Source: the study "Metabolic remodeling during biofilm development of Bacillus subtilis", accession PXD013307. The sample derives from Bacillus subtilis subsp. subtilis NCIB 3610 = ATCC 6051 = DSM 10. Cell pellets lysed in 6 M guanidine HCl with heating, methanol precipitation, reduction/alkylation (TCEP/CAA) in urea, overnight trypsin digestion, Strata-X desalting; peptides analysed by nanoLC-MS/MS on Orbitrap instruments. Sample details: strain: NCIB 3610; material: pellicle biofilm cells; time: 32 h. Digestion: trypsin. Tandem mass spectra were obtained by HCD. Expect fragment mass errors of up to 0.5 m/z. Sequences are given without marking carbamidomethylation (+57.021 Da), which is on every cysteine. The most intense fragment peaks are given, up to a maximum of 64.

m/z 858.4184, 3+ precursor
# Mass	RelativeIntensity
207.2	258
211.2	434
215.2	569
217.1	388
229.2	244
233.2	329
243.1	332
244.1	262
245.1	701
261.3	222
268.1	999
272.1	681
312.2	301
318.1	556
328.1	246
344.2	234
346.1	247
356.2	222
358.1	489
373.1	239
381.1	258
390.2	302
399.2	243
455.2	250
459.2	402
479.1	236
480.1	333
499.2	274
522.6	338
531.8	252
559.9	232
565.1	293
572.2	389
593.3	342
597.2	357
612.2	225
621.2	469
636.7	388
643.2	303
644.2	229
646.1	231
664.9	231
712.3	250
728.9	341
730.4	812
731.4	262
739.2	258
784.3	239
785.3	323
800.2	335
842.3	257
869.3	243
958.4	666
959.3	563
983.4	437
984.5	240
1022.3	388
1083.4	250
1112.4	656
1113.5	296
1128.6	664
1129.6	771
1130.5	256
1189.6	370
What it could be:
#1 SFKDENDFFESVGIVESALFHR | 99%
Calculated mass: 2572.2234 Da
Error: +3.9 ppm
Bond coverage: 9 of 21
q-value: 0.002
Protein match: Heptaprenyl diphosphate synthase component 1 (hepS, P31112)
Protein positions: 137-158
Protein's organism: Bacillus subtilis
Assigned peaks: 217.1 -> b2-H2O; 312.2 -> y2; 346.1 -> b3-NH3; 459.2 -> y3; 572.2 -> y4; 643.2 -> y5; 664.9 -> b11-H2O 2+; 712.3 -> y6-H2O; 730.4 -> y6; 731.4 -> y6 iso1; 869.3 -> y15 2+; 958.4 -> y8; 983.4 -> b8; 984.5 -> b8 iso1; 1112.4 -> b9-H2O; 1113.5 -> b9-H2O iso1; 1128.6 -> y10